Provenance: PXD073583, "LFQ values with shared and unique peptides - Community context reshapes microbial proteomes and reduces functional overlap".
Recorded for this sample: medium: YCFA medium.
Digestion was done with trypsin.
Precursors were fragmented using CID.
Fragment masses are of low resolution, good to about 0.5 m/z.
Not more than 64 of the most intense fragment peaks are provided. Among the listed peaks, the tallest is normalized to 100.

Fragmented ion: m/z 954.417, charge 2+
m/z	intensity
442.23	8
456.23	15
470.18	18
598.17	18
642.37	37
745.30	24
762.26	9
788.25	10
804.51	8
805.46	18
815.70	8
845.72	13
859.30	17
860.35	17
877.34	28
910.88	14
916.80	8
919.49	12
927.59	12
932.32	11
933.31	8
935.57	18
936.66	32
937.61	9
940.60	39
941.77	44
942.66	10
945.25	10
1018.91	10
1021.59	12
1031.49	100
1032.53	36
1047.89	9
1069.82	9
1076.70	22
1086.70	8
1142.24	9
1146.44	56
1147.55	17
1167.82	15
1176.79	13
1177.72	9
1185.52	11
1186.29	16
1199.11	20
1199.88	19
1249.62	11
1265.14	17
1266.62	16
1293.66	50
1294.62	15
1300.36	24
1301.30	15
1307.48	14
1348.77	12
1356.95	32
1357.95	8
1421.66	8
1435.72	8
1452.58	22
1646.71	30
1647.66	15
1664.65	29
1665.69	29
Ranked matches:
- QGDWQFDPEYWPDPK: 99%
Mods: none
Formula: C90H114N20O27
Theoretical neutral mass: 1906.8162 Da
Intensity explained: 49%
Cleavages seen: 9 of 14
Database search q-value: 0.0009
From protein: Alpha-D-xyloside xylohydrolase (SAMN02745229_02850, A0A1M5ZZU1)
Protein's organism: Butyrivibrio fibrisolvens
Neutral mass: 1906.819 Da
Residues the ladder does not order: Q1-D3, P8-E9, P12-D13, P14-K15
Matched peaks:
y(8)	1031.49
y(9)	1146.44
y(10)	1293.66
y(5)	642.37
y(8) iso1	1032.53
b(13)-H2O	1646.71
b(13) iso1	1665.69
b(13)	1664.65
b(7)	877.34
b(6)-NH3	745.30
b(11)	1452.58
b(4)-NH3	470.18
b(5)-NH3	598.17
y(6)	805.46
y(9) iso1	1147.55
b(7)-H2O	859.30
b(10)	1266.62
y(10) iso1	1294.62
y(4)	456.23
b(6)	762.26
y(12)++	804.51
y(11)	1421.66